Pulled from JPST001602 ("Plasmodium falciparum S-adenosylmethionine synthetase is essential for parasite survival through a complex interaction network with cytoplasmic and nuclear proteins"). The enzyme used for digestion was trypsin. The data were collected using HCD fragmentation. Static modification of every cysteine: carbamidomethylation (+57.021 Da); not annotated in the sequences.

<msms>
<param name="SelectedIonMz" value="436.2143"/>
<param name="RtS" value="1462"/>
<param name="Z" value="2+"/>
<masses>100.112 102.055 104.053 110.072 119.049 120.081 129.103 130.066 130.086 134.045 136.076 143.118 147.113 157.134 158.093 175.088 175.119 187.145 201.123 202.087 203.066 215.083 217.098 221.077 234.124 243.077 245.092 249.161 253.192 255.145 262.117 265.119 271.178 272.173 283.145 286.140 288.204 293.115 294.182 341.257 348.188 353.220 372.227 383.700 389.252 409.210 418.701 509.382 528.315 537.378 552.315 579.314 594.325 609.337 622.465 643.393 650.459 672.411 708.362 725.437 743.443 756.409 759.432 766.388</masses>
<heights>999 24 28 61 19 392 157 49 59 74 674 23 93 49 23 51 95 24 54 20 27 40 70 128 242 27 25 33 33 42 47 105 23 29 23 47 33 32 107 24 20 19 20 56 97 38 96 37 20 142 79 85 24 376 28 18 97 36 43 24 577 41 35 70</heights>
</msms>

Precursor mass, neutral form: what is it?
870.414 Da, the result of (m/z minus 1.00728) times 2.

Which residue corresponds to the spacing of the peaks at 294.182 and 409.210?
The two peaks differ by 115.028; this matches aspartate (D), residue mass 115.027.

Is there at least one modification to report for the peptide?
Negative.

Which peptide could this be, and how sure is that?
* YEGIDFK, 98%

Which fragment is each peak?
147.113  y1
294.182  y2
409.210  y3
579.314  y5
708.362  y6
293.115  b2
129.103  y1-18
130.086  y1-17
265.119  a2
286.140  int. GID
102.055  imm E
120.081  imm F
136.076  imm Y

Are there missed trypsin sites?
No missed cleavages.